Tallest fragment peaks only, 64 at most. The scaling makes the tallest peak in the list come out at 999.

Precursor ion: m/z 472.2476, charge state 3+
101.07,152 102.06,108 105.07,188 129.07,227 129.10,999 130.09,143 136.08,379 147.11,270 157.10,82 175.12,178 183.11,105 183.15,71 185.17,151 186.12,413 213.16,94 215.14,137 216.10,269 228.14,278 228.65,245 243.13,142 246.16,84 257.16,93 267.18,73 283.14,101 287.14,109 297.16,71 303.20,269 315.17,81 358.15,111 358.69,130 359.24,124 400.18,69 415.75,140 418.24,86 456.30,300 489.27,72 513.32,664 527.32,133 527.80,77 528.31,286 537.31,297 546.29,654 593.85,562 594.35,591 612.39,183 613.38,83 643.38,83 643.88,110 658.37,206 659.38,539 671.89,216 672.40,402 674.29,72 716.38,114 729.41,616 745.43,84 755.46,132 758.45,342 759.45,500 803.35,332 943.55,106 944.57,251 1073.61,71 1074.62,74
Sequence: YD[Dehydrated]GKPMEVGPLAR - moderate; YDGKPME[Dehydrated]VGPLAR - very weak
The peaks do not settle the modification site.
Observed mass: 1413.721 Da
Assignments (first sequence): [(102.06, "E immonium"), (136.08, "Y immonium"), (175.12, "y1"), (228.65, "y4^2"), (246.16, "y2"), (257.16, "y5^2"), (359.24, "y3"), (456.30, "y4"), (513.32, "y5"), (612.39, "y6"), (674.29, "b6"), (803.35, "b7")]

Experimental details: This one is from Acididesulfobacillus acetoxydans. Sample conditions: strain: DSM 29876; material: cells; medium: anoxic basal medium with glycerol and yeast extract; time: mid-exponential phase; treatment: sulfate as electron acceptor (20 mM sulfate). Proteolysis was carried out with trypsin. Fragmentation by HCD; spectra measured on Orbitrap Exploris 480.